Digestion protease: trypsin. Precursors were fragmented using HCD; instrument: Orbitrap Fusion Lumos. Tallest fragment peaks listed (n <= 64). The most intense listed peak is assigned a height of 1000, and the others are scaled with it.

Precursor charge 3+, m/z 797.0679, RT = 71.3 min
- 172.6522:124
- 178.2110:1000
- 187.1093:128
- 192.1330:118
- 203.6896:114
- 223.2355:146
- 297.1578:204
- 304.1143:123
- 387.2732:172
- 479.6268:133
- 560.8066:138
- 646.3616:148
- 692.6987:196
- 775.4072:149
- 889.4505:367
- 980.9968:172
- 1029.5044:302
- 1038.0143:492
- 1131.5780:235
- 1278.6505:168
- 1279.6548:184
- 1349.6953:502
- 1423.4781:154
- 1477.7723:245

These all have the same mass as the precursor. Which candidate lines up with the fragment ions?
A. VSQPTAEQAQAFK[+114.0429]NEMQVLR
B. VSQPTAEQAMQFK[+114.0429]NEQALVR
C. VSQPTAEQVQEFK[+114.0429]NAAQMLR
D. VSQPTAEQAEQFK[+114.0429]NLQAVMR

Choice A (VSQPTAEQAQAFK[+114.0429]NEMQVLR). Matched b and y ions: 10 for A, 4 for B, 2 for C and 3 for D.

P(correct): 99%
Peaks accounted for:
- 187.11: b2+
- 297.16: b3-H2O+
- 387.27: y3+
- 646.36: y5+
- 775.41: y6+
- 889.45: y7+
- 981.00: y16-NH3++
- 1029.50: y17-NH3++
- 1038.01: y17++
- 1131.58: y8+
- 1278.65: y9+
- 1279.65: y9+ 13C
- 1349.70: y10+
- 1477.77: y11+